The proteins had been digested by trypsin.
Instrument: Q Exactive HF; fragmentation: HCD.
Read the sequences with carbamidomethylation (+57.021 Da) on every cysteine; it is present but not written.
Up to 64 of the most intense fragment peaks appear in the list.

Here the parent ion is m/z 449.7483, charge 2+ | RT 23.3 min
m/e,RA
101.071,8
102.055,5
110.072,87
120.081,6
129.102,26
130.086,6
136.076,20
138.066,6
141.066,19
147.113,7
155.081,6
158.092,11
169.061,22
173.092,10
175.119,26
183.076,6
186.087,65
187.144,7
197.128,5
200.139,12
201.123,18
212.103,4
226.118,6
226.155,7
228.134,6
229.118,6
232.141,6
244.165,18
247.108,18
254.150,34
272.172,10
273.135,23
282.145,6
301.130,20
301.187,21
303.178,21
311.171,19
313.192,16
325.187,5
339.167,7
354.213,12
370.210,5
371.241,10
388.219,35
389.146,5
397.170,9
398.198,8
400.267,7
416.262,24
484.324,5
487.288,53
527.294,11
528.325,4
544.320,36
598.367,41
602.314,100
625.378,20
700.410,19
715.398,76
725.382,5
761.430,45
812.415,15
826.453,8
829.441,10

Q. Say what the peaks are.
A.
y1 +R	175.119
y3 +PV	371.241
y4 +I	484.324
y5 +N	598.367
y6 +Y	761.430
b2 +HY	301.130
y1-NH3	158.092
y3-NH3	354.213
a2	273.135
int. NIP	325.187
immonium H	110.072
immonium Y	136.076

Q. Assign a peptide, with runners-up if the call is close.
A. HYNIPVR [99%]
Further peaks fit a co-eluting peptide: ANIDVSGPK [z=2] - y1 147.113, b2 186.087, y2 244.165, y3 301.187, y4 388.219, y5 487.288, y6 602.314, y7 715.398, y8 829.441